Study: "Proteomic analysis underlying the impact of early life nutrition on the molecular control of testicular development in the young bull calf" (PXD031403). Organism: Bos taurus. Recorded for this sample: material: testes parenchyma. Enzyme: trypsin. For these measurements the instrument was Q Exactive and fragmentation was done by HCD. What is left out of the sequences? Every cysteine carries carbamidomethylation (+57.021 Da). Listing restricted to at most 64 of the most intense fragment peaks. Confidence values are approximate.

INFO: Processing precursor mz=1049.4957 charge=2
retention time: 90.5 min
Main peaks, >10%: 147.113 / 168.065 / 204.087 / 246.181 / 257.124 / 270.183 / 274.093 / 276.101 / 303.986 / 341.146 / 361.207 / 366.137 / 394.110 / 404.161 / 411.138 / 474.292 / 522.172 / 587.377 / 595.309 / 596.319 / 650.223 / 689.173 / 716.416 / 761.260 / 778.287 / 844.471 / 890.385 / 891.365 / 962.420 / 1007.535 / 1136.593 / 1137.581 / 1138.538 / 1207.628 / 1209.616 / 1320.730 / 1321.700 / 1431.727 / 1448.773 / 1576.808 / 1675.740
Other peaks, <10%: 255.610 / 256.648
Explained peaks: y(1) = 147.113 | y(2) = 246.181 | y(3) = 361.207 | y(4) = 474.292 | y(5) = 587.377 | y(6) = 716.416 | y(7) = 844.471 | y(8) = 1007.535 | y(9) = 1136.593 | y(10) = 1207.628 | y(11) = 1320.730 | y(12) = 1448.773 | y(13) = 1576.808 | b(3) = 394.110 | b(4) = 522.172 | b(5) = 650.223 | b(6) = 778.287 | b(7) = 891.365 | b(8) = 962.420 | y(10)-H2O++ = 595.309 | y(12)-NH3 = 1431.727 | b(6)-NH3 = 761.260 | int QQ = 257.124 | int M[Oxidation]Q = 276.101 | int M[Oxidation]QQ = 404.161
Top candidate: DMM[Oxidation]QQQLAEYQELLDVK
Certainty: 80%
Other possibilities: DM[Oxidation]MQQQLAEYQELLDVK 20%
The fragments leave the site open.
Protein match: Lamin-B2 (LMNB2, F1MJI7); Neutral mass: 2096.977 Da